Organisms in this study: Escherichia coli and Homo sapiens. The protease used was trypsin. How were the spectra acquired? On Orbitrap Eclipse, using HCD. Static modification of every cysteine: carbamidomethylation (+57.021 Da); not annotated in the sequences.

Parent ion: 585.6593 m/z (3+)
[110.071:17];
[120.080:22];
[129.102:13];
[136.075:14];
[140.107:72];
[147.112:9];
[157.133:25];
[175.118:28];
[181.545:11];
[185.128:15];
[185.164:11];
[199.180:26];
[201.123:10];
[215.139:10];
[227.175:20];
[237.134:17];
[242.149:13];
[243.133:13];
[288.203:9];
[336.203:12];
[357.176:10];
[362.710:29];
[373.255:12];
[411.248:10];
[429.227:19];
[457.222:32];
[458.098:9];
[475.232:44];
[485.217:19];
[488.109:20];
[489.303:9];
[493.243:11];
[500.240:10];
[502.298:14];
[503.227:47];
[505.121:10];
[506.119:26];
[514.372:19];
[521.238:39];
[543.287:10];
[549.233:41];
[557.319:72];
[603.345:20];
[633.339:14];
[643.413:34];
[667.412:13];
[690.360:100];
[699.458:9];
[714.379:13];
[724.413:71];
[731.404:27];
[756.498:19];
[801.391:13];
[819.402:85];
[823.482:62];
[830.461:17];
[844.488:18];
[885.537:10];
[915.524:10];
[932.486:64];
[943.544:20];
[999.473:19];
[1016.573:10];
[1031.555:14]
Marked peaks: 110.071 (imm(H)), 120.080 (imm(F)), 175.118 (y1), 237.134 (b2), 336.203 (b3), 362.710 (b6^2+), 373.255 (y3), 502.298 (y4), 633.339 (y5), 690.360 (y6), 724.413 (b6), 801.391 (y7-18), 819.402 (y7), 823.482 (b7), 932.486 (y8), 1031.555 (y9)
Matches:
* HVVFGK(prop)VLEGMEVVR - good
Formula: C80H131N21O21S
Calculated mass: 1753.9549 Da
Precursor mass error: +0.7 ppm
Bond coverage: 10 of 14
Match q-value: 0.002
Protein: Peptidyl-prolyl cis-trans isomerase B (PPIB, P23284)
Protein positions: 166-180
Taxon: Homo sapiens
Precursor neutral mass: 1753.956 Da
Residues the ladder does not order: H1-V2, F4-K6